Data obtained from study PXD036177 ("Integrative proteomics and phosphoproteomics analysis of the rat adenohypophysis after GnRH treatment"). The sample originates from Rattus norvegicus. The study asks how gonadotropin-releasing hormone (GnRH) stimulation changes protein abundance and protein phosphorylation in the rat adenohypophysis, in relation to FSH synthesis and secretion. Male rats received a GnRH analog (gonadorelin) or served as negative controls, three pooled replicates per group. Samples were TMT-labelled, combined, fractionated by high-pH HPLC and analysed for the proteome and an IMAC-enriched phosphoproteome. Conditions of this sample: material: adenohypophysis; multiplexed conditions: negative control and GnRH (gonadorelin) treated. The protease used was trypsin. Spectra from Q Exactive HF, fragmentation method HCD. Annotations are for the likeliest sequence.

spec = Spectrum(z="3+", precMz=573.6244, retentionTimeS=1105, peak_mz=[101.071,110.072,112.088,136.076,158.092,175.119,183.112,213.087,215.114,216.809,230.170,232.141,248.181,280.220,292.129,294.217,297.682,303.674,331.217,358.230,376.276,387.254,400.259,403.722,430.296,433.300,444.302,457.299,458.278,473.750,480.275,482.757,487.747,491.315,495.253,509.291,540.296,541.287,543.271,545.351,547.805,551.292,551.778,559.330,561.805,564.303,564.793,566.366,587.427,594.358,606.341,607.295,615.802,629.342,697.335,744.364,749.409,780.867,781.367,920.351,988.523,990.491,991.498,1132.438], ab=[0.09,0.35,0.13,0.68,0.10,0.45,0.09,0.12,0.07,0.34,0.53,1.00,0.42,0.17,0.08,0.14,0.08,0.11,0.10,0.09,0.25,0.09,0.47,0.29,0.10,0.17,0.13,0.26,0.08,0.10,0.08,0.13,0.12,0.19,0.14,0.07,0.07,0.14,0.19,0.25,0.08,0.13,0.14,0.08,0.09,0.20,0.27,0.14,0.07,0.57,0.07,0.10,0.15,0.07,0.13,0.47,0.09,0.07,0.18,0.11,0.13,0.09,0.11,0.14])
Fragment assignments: 112.088 [imm(R-17)], 136.076 [imm(Y)], 158.092 [y1-17], 175.119 [y1], 215.114 [y2-17], 230.170 [tag ion], 232.141 [y2], 294.217 [b1^2], 400.259 [b3^2], 480.275 [b4^2], 561.805 [b5^2], 587.427 [b1], 744.364 [b8^2], 920.351 [y7], 1132.438 [y9]
Sequences that fit:
  (tmt)-K(tmt)PDC(cam)YYSN(deam)GR - secure
Modifications: a TMT 6/10/11-plex tag on the N-terminus, a TMT 6/10/11-plex tag on K1, carbamidomethylation on C4 and deamidation on N8 | Molecular formula: C69[13C]8H117N17[15N]2O23S | Error: +0.8 ppm | Intensity explained: 37% | Species: Rattus norvegicus | Observed mass: 1717.851 Da | Residues the ladder does not order: P2-D3, Y6-N8